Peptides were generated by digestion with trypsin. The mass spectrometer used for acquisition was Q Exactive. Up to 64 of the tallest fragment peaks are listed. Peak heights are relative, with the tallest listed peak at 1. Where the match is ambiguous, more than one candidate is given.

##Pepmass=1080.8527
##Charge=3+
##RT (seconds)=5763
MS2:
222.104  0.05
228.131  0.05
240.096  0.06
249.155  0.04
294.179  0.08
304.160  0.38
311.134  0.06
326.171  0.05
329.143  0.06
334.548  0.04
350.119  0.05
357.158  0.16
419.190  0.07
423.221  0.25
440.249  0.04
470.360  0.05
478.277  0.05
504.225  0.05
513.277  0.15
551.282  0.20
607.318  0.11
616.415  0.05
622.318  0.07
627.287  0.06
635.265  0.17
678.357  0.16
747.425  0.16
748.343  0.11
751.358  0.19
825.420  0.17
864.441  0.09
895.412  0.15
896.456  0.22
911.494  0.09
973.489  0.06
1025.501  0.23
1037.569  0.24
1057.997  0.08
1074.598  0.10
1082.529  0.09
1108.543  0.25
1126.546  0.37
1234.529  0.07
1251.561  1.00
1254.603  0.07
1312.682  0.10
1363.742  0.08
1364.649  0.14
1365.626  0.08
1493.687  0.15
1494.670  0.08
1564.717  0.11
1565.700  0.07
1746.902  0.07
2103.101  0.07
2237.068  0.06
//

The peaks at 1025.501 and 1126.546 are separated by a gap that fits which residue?
The interval measures 101.045 and matches threonine (T), residue mass 101.048.

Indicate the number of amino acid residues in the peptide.
The peptide has 29 residues.

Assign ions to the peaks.
304.160: y2 | 419.190: y3 | 635.265: y5 | 748.343: y6 | 895.412: y7 | 1251.561: y10 | 1364.649: y11 | 1493.687: y12 | 1564.717: y13 | 1057.997: y18 2+ | 1108.543: y19 2+ | 228.131: b3 | 478.277: b5 | 607.318: b6 | 678.357: b7 | 825.420: b8 | 896.456: b9 | 1025.501: b10 | 1126.546: b11 | 1234.529: y10-NH3 | 294.179: int PPV | 311.134: int EQA-H2O | 326.171: int PVE | 329.143: int EQA | 357.158: int PMQ | 423.221: int PPVE | 504.225: int PMQF | 551.282: int PPVEQ | 622.318: int PPVEQA

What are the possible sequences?
VAGLHEAFAETPPVEQAELPMQFLSEDER (confidence 99%)

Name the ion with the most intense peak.
mz=1251.561; ion=y10; description=the last 10 residues (PMQFLSEDER), charge 1+

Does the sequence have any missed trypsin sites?
Zero missed sites.